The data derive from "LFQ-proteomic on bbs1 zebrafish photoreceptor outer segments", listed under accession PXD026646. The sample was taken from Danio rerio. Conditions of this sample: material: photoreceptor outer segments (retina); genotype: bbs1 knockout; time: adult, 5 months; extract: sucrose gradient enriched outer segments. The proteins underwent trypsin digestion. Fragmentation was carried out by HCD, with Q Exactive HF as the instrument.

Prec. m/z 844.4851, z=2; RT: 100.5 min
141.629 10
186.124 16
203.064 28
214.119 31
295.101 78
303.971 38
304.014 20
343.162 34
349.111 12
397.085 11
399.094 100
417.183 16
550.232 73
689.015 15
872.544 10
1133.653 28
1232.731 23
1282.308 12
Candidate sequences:
* NVEIVFNAVTDIIIK [90%]
Formula: C78H130N18O23 | Intensity explained: 26% | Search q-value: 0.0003 | Order taken from the database: N1-V2, F6-N7, A8-K15
Peaks accounted for:
141.629 10 unassigned
186.124 16 a2
203.064 28 unassigned
214.119 31 b2
295.101 78 unassigned
303.971 38 unassigned
304.014 20 unassigned
343.162 34 b3
349.111 12 unassigned
397.085 11 unassigned
399.094 100 unassigned
417.183 16 unassigned
550.232 73 unassigned
689.015 15 unassigned
872.544 10 y8
1133.653 28 y10
1232.731 23 y11
1282.308 12 unassigned